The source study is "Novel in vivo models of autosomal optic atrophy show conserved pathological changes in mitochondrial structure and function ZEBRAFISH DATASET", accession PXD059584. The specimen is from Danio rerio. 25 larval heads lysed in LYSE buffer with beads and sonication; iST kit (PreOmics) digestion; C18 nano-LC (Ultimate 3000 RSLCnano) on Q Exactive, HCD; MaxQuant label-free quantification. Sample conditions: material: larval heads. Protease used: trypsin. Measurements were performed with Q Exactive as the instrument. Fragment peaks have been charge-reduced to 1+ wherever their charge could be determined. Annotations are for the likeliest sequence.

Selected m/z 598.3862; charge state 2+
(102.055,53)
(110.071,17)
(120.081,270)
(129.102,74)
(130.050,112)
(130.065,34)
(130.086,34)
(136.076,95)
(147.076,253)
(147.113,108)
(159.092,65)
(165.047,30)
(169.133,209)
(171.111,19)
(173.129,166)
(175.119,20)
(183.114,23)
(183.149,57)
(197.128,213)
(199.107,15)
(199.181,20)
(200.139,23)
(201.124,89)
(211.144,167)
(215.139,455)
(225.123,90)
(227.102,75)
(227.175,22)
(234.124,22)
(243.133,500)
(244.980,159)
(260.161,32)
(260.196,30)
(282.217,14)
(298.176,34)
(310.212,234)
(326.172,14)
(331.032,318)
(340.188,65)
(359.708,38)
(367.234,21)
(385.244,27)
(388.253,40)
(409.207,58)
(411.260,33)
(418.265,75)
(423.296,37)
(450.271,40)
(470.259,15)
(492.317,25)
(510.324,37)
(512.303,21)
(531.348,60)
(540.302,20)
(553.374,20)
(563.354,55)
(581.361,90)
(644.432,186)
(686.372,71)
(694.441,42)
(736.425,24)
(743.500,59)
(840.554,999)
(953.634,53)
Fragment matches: 147.113 [y1+], 260.196 [y2+], 418.265 [y4+], 531.348 [y5+], 644.432 [y6+], 743.500 [y7+], 840.554 [y8+], 953.634 [y9+], 243.133 [b2+], 129.102 [y1-H2O+], 130.086 [y1-NH3+], 225.123 [b2-H2O+], 102.055 [a1+], 215.139 [a2+], 169.133 [internal PV-CO], 173.129 [internal IS-CO], 183.114 [internal IS-H2O], 183.149 [internal LP-CO], 197.128 [internal PV], 199.181 [internal LL-CO], 201.124 [internal IS], 211.144 [internal LP], 227.175 [internal LL], 310.212 [internal LPV], 385.244 [internal LISA], 423.296 [internal LLPV], 510.324 [internal PVLIS], 581.361 [internal PVLISA]
Suggested sequence: ELLPVLISAIK
Posterior probability: 0.99
Also possible: none in contention
Elemental formula: C57H102N12O15
Calculated mass: 1194.7588 Da
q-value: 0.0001
Precursor neutral mass: 1194.758 Da